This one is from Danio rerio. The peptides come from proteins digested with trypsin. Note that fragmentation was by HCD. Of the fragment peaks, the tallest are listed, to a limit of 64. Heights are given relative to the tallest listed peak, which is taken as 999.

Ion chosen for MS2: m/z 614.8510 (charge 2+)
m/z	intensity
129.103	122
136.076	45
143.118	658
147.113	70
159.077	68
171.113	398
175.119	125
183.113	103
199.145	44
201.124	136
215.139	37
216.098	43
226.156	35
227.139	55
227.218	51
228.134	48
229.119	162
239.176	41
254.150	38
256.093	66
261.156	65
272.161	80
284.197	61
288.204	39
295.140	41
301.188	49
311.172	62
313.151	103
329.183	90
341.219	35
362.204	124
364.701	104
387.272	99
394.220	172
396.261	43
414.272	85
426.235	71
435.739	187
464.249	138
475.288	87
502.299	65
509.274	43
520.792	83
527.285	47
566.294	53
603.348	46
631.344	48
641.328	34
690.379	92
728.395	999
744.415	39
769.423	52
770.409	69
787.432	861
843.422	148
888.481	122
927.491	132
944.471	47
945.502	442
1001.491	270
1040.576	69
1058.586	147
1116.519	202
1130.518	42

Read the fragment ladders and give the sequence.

Given a precursor m/z of 614.8510 and a charge of 2+, the neutral mass equals 1227.687 Da.

With water plus a proton (19.018) as the starting point, the y ladder from the C-terminus reads:
y1 147.113: +128.095 = K
y2 261.156: +114.043 = N
y3 362.204: +101.048 = T
y4 475.288: +113.084 = L/I
y5 603.348: +128.060 = Q
y6 690.379: +87.031 = S
y7 787.432: +97.053 = P
y8 888.481: +101.049 = T
y9 945.502: +57.021 = G
y10 1058.586: +113.084 = L/I
Intact peptide (MH+) less the final y ion: 170.11 = a mass that would fit A + V, or G + L/I

b series, N-terminal residue first, counted from a proton (1.007):
b2 171.113: +170.106 = a mass that would fit A + V, or G + L/I
b3 284.197: +113.084 = L/I
b4 341.219: +57.022 = G

These singly charged ions give only part of the sequence: {170.106}LGTPSQLTNK. L is written for L/I.

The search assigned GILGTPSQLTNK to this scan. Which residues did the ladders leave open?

170.106: GI, 170.106 by calculation
Whole peptide: calculated 1227.682 Da, measured 1227.687.

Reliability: near certain
Fragment annotation: y1 at 147.113, y2 at 261.156, y3 at 362.204, y4 at 475.288, y5 at 603.348, y6 at 690.379, y7 at 787.432, y7^2+ at 394.220, y8 at 888.481, y9 at 945.502, y10 at 1058.586, b2 at 171.113, b3 at 284.197, b4 at 341.219, y1-18 at 129.103, y7-18 at 769.423, y7-17 at 770.409, y8-18^2+ at 435.739, y9-18 at 927.491, y9-18^2+ at 464.249, y10-18 at 1040.576, y10-18^2+ at 520.792, a2 at 143.118, int GT at 159.077, int LT at 215.139, int SQ at 216.098, int LGT-18 at 254.150, int LGT at 272.161, int PSQ-18 at 295.140, int SQL-18 at 311.172, int PSQ at 313.151, int SQL at 329.183, int PSQL at 426.235, int PSQLT at 527.285, int PSQLTN at 641.328